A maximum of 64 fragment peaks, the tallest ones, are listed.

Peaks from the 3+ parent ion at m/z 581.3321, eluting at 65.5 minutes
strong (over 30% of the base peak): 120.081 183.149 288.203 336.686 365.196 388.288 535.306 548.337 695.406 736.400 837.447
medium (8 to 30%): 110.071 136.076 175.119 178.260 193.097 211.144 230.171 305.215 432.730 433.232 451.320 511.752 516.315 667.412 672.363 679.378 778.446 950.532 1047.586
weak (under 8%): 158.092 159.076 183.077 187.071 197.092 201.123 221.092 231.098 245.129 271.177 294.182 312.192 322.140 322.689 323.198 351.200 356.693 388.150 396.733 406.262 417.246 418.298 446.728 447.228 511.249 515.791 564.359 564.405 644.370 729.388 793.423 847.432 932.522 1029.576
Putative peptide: K[TMTpro]DFPLTGYVELR
Estimated confidence: high, 85%
Lower-ranked matches: [TMTpro]-KDFPLTGYVELR [very low, 15%]
Intensity explained: 63%
Bond coverage: 10 of 11
Protein: NADH dehydrogenase [ubiquinone] iron-sulfur protein 3, mitochondrial (Ndufs3, Q9DCT2)
Residues: 199-210
Organism: Mus musculus
Precursor neutral mass: 1740.974 Da
Order not fixed by the main ion series: K1-D2
Labelled peaks for the leading candidate:
548.337 → b_2
695.406 → b_3
837.447 → y_7
736.400 → y_6
120.081 → imm. F
183.149 → int PL-28
288.203 → y_2
950.532 → y_8
305.215 → whole tag
136.076 → imm. Y
679.378 → y_5
175.119 → y_1
1047.586 → y_9
211.144 → int PL
667.412 → a_3
516.315 → y_4
193.097 → int GY-28
312.192 → int PLT
932.522 → y_8-18
322.140 → int TGY
271.177 → y_2-17
417.246 → y_3
1029.576 → y_9-18
158.092 → y_1-17
221.092 → int GY
294.182 → int PLT-18
159.076 → int TG
396.733 → b_4^2
245.129 → int FP

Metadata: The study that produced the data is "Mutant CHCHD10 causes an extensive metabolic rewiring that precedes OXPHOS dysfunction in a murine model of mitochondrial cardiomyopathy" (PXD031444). Material from Mus musculus was analysed. Experimental condition: material: heart. enzyme=trypsin. Which instrument and fragmentation? Orbitrap Fusion Lumos and HCD.